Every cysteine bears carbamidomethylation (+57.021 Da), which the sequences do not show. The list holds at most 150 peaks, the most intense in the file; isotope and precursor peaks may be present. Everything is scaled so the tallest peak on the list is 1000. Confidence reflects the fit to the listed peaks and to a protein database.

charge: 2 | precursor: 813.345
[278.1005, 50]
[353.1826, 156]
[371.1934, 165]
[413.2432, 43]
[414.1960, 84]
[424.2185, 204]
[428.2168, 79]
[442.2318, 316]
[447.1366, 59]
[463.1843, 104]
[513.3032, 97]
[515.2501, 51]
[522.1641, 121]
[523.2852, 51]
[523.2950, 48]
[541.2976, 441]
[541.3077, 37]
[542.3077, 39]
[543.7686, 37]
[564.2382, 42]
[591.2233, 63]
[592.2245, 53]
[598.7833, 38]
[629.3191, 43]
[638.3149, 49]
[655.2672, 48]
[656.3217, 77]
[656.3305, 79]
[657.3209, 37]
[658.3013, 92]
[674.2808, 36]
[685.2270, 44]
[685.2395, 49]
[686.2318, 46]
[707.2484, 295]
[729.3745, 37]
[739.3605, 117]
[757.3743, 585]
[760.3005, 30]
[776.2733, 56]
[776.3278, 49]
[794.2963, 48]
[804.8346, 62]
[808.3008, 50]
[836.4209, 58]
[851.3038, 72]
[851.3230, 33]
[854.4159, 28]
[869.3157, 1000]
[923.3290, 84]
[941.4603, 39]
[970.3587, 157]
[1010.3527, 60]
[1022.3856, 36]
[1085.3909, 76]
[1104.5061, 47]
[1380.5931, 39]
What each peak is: y3 +DSG 278.10 | y5 +DE 522.16 | y6 +Y 685.23 | y8 +PS 869.32 | y9 +T 970.36 | y10 +D 1085.39 | b3 +EIQ 371.19 | b4 +A 442.23 | b5 +V 541.30 | b6 +D 656.32 | b7 +T 757.37 | b8 +P 854.42 | b9 +S 941.46 | b10 +Y 1104.51 | y8-H2O 851.30 | b3-H2O 353.18 | b4-H2O 424.22 | b5-H2O 523.29 | b6-H2O 638.31 | b7-H2O 739.36 | b8-H2O 836.42 | a5 513.30 | a7 729.37 | precursor-NH3++ 804.83 | internal QAVD 414.20 | internal DEDS 447.14 | internal PSYD 463.18 | internal PSYDE 592.22 | internal PSYDED 707.25 | b6 isotope 657.32
Proposed peptide: EIQAVDTPSYDEDSG (very high, 99%)
Mods: none; Monoisotopic mass: 1624.6740 Da; Backbone bonds with an ion: 9 of 14; Order taken from the database: E1-Q3, D11-E12, D13-G15

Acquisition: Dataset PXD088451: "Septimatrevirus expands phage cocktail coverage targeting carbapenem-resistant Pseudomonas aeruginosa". Proteins extracted in SDT buffer at 95°C, FASP digestion with trypsin, peptides extracted with formic acid/acetonitrile into PEG-preloaded vials; nanoLC (RSLC, 2-column, 108 min) DDA on timsTOF HT. Digestion of the proteins employed trypsin. Which instrument? timsTOF HT.